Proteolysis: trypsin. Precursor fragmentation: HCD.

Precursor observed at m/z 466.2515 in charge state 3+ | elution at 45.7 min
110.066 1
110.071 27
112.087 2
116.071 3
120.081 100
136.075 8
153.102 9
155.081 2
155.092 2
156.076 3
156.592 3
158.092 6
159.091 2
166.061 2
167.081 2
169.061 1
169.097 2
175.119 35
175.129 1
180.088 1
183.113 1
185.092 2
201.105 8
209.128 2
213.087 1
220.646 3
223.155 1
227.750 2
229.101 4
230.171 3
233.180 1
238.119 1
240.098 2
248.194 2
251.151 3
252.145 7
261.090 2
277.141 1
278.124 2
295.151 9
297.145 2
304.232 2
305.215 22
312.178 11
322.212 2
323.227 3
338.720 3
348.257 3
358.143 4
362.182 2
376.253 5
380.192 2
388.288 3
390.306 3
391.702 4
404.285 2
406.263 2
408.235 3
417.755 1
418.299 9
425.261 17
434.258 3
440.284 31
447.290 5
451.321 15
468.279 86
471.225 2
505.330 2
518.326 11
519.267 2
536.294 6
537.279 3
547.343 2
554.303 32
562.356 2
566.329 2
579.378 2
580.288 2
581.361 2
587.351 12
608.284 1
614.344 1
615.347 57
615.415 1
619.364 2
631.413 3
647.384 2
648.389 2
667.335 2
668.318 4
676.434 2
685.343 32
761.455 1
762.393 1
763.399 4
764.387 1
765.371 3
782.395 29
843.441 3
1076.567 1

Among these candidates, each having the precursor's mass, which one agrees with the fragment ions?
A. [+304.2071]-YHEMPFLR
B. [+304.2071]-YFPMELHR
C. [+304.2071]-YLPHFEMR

Candidate B. Matched b and y fragment ions: 2 for A, 11 for B and 4 for C.

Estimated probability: 0.99
Annotation: imm. H 110.071 | imm. R-NH3 112.087 | imm. F 120.081 | imm. Y 136.075 | y2^2+ 156.592 | y1-NH3 158.092 | y1 175.119 | internal-PM-CO 201.105 | internal-LH-CO 223.155 | internal-PM 229.101 | internal-LH 251.151 | internal-ME 261.090 | y2-NH3 295.151 | whole tag 305.215 | y2 312.178 | internal-PME 358.143 | internal-ELH-H2O 362.182 | internal-ELH 380.192 | y6^2+ 391.702 | y3-NH3 408.235 | y3 425.261 | a1 440.284 | b1 468.279 | internal-PMEL 471.225 | y4-H2O 536.294 | y4-NH3 537.279 | y4 554.303 | a2 587.351 | internal-PMELH 608.284 | b2 615.347 | y5-H2O 667.335 | y5-NH3 668.318 | y5 685.343 | y6-H2O 764.387 | y6-NH3 765.371 | y6 782.395 | b4 843.441